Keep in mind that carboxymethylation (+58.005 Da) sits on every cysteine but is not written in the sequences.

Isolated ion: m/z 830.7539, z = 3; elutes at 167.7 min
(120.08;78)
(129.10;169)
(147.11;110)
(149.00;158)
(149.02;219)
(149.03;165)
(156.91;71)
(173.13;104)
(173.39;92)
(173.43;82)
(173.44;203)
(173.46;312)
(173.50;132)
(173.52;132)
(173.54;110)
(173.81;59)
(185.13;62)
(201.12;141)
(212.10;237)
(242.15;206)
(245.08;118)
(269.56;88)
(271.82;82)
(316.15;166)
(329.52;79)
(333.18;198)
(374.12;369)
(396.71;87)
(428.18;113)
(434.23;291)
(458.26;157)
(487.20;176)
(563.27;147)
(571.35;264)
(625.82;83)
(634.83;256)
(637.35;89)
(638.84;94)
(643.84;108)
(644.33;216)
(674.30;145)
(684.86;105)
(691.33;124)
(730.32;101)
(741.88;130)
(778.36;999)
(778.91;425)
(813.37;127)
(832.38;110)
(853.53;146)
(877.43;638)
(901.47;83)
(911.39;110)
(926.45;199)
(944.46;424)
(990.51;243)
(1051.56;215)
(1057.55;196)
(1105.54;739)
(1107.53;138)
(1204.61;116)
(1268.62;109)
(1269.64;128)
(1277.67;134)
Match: (fo)-SEEIKDTILQTVDLVSQETGEK
Est. probability: 0.85
Explained intensity: 62%; Bond coverage: 16 of 21; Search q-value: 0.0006; Taxon: Homo sapiens; Stretches of unproven order: S1-E2, K5-D6, T7-I8, Q10-T11, G20-E21
Interpreted peaks: 147.11 y1; 333.18 y3; 434.23 y4; 563.27 y5; 691.33 y6; 778.36 y7; 877.43 y8; 990.51 y9; 1105.54 y10; 1204.61 y11; 245.08 b2; 374.12 b3; 487.20 b4; 730.32 b6; 944.46 b8; 1057.55 b9; 643.84 b11++; 129.10 y1-H2O; 316.15 y3-NH3; 674.30 y6-NH3; 644.33 y12-H2O++; 813.37 b7-H2O; 926.45 b8-H2O; 1269.64 b11-NH3; 634.83 b11-H2O++; 684.86 b12-NH3++; 741.88 b13-H2O++; 173.13 internal TV-CO; 201.12 internal TV; 242.15 internal LQ; 458.26 internal IKDT

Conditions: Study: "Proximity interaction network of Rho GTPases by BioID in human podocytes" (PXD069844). Derived from Homo sapiens. The sample: material: immortalized podocytes, streptavidin pulldown. The protease here was trypsin. MS/MS acquired on Orbitrap Fusion.